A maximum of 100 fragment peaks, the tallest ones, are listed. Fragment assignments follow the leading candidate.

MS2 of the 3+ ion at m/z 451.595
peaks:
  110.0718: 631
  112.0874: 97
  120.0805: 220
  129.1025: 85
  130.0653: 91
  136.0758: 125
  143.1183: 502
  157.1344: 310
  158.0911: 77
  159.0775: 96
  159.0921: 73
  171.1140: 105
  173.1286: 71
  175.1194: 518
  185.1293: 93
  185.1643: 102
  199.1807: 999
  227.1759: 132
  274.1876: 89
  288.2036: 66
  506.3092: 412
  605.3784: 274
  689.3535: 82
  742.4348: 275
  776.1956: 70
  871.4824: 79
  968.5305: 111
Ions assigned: 199.1807 a2; 110.0718 imm. H; 175.1194 y1; 143.1183 VA-28 internal; 506.3092 y4; 157.1344 LA-28 internal; 742.4348 y6; 605.3784 y5; 120.0805 imm. F; 227.1759 b2; 968.5305 y8; 171.1140 VA internal; 112.0874 imm. R-17; 159.0775 AS internal; 185.1293 LA internal; 871.4824 y7; 158.0911 y1-17; 288.2036 y2
Interpretation: LLASPEHVAFLR
Estimated confidence: 99%
Formula: C63H101N17O16
Calculated mass: 1351.7612 Da
Share of listed intensity explained: 86%
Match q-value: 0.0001
Neutral mass: 1351.763 Da

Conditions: Species of origin: Microbacterium sp. Sample conditions: strain: HG3. Peptides were generated by digestion with trypsin. Spectrometer: Q Exactive HF.